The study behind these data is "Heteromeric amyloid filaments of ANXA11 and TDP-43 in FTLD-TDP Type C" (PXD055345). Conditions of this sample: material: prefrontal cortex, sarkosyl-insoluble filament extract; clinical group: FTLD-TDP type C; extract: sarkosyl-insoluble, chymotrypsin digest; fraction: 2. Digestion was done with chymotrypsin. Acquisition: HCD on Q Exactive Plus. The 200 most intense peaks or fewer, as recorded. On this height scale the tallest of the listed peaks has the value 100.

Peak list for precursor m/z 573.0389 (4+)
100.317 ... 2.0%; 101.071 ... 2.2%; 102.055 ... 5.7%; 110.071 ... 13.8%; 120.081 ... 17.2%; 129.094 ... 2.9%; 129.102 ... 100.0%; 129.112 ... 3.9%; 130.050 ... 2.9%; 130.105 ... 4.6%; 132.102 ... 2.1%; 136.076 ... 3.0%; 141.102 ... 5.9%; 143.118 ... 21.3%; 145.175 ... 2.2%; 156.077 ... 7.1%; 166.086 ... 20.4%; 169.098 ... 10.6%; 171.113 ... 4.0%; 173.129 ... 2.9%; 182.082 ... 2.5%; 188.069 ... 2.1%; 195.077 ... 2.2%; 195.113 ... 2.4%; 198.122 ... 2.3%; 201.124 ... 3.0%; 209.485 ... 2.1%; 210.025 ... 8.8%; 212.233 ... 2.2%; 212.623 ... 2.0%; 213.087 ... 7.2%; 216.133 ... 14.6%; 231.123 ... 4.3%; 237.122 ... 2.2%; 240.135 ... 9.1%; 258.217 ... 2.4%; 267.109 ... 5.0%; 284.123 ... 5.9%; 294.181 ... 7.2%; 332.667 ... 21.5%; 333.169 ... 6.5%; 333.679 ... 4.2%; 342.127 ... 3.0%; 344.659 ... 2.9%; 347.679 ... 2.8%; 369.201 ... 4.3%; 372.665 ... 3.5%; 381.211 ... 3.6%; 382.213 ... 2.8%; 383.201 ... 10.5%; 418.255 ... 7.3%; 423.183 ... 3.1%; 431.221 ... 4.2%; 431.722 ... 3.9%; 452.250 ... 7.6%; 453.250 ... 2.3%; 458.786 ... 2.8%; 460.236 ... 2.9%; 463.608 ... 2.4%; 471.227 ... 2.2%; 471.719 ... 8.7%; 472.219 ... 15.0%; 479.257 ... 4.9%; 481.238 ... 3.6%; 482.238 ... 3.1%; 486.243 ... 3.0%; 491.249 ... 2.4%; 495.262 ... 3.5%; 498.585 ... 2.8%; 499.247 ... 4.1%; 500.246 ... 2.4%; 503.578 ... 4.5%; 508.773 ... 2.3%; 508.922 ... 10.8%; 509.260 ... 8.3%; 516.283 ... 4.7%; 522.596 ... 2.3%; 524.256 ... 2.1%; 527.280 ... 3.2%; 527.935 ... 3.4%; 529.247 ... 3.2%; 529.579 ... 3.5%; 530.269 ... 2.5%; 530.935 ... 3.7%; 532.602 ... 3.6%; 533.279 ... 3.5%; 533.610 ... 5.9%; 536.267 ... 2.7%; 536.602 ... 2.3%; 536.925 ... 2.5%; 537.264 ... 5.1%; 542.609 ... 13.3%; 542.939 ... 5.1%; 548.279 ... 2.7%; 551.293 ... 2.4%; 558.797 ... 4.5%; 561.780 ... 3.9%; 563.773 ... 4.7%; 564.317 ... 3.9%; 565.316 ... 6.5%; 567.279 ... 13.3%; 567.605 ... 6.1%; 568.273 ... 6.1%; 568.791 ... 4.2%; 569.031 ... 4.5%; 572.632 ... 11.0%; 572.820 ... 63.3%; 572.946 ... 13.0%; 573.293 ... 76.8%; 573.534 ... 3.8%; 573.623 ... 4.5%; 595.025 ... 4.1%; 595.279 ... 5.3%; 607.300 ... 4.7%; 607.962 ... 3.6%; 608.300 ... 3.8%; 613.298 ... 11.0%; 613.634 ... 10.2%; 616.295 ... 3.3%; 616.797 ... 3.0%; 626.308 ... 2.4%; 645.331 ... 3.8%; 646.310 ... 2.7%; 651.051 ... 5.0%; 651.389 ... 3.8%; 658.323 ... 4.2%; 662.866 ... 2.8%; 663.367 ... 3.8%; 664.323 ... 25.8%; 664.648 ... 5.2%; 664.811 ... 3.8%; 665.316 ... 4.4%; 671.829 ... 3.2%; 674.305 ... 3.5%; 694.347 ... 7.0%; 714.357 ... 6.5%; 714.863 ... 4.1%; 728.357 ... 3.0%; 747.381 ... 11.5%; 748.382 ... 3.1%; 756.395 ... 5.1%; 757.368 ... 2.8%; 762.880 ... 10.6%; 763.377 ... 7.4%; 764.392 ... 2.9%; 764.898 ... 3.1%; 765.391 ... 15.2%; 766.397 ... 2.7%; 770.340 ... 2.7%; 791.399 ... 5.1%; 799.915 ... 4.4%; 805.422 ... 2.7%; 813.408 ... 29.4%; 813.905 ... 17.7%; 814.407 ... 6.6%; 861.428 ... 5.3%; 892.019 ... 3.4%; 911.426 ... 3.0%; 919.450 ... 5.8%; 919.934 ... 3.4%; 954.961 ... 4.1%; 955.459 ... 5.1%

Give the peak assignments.
E immonium 102.06, H immonium 110.07, F immonium 120.08, R immonium 129.11, b3-H2O++ 141.10, a2+ 143.12, y1+ 166.09, AP internal 169.10, b2+ 171.11, SK-H2O internal 198.12, PN(deam) internal 213.09, SK internal 216.13, HE internal 267.11, PN(deam)A internal 284.12, y2+ 294.18, y6++ 332.67, y6++ isotope 333.17, b6++ 347.68, y3+ 381.21, b7++ 383.20, b4-H2O+ 418.26, y4+ 452.25, y4+ isotope 453.25, b9++ 460.24, PN(deam)ASK internal 499.25, PN(deam)ASK internal isotope 500.25, y14+++ 508.92, y14+++ isotope 509.26, y15+++ 532.60, b15+++ 542.61, b15+++ isotope 542.94, b5-NH3+ 548.28, b5+ 565.32, y5+ 567.28, parent-NH3++++ 568.79, b17+++ 613.30, b17+++ isotope 613.63, y6-H2O+ 646.31, y6+ 664.32, b6+ 694.35, y13++ 714.36, y13++ isotope 714.86, b7-H2O+ 747.38, b7-H2O+ isotope 748.38, b14++ 756.40, y14++ 762.88, y14++ isotope 763.38, b7+ 765.39, b7+ isotope 766.40, b15++ 813.41, b15++ isotope 813.91, b15++ 2nd isotope 814.41, b9+ 919.45, b18++ 954.96, b18++ isotope 955.46

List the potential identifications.
GIKHEEAPGHRPTTNPN(deam)ASKF - firm, 98%

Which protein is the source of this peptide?
Cysteine and glycine-rich protein 1 (CSRP1, P21291), residues 89 to 109.